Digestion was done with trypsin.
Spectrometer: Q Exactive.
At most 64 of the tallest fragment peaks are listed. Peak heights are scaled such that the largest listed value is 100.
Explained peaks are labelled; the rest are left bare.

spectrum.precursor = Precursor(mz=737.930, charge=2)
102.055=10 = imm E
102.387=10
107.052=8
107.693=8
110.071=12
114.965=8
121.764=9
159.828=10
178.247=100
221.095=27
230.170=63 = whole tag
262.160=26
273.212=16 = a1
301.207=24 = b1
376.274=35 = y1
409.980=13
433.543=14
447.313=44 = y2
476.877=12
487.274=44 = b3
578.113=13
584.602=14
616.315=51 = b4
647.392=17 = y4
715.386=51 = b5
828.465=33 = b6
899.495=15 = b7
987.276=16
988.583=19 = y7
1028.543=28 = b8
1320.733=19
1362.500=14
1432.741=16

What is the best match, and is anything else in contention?
[+229.1629]-AADEVLAEAK[+229.1629] - very strong

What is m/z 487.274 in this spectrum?
The peak at m/z 487.274 is assigned to b3, which represents the first 3 residues (AAD), charge 1+.

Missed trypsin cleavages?
No site was missed.

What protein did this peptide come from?
Parafibromin (CDC73, Q6P1J9), residues 127 to 136.